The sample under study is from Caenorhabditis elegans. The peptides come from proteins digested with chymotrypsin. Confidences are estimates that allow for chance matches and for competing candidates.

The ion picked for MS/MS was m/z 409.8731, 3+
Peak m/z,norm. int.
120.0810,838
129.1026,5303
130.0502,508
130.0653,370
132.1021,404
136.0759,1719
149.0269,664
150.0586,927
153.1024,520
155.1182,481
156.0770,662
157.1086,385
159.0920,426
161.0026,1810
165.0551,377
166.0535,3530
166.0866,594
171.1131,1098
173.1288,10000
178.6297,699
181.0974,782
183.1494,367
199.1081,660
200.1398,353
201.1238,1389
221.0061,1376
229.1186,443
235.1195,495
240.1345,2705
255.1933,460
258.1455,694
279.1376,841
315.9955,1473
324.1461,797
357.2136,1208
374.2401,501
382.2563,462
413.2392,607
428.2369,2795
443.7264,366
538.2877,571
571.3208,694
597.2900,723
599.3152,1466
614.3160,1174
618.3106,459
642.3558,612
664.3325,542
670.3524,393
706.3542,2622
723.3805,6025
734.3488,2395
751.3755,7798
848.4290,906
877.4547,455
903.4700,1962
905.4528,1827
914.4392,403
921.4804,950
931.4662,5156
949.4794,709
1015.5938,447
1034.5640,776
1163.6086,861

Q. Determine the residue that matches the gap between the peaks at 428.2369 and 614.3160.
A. Here the gap is 186.0791, a match for tryptophan (W) with its residue mass of 186.0793.

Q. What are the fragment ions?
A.
mz,ion
166.0535,y1
279.1376,y2
157.1086,b2^2+
428.2369,b3
614.3160,b4
751.3755,b5
848.4290,b6
949.4794,b7
413.2392,y4-CH4SO
597.2900,b4-NH3
734.3488,b5-NH3
931.4662,b7-H2O
723.3805,a5
921.4804,a7
159.0920,imm(W)

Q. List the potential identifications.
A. RRDWHPTLM(ox), probability 0.99

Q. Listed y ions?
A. y1 and y2.